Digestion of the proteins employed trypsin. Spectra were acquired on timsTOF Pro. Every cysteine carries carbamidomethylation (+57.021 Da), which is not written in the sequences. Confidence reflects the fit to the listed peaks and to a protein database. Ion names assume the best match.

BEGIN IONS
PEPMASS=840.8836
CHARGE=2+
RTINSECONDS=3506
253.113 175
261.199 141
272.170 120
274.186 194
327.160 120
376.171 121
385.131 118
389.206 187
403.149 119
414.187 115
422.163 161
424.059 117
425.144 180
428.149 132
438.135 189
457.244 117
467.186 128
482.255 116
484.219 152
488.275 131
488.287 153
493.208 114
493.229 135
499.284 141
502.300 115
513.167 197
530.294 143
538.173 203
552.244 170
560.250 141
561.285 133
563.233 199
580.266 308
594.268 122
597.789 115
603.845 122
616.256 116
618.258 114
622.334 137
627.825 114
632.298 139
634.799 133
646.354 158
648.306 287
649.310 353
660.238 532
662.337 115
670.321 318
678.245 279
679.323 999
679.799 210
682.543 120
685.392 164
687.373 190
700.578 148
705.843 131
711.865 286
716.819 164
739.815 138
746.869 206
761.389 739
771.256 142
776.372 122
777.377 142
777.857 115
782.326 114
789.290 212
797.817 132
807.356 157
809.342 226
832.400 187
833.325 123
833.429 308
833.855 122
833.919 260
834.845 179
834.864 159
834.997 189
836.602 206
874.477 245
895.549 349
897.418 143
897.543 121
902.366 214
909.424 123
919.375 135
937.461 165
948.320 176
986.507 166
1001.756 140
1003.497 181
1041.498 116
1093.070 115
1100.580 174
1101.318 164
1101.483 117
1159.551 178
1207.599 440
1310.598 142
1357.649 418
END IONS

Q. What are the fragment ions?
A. y2 274.186, y3 389.206, y4 488.287, b5-H2O 513.167, y5 648.306, b6-H2O 660.238, b6 678.245, y6 761.389, y13^2 776.372, b7-H2O 789.290, y7 874.477, b8-H2O 902.366, y8-NH3 986.507, y8 1003.497, y10 1207.599

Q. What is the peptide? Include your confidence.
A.
1. EPSCGFELLCVDVR 99%

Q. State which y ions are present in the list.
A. y2, y3, y4, y5, y6, y7, y8, y10 and y13.

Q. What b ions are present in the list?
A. b6.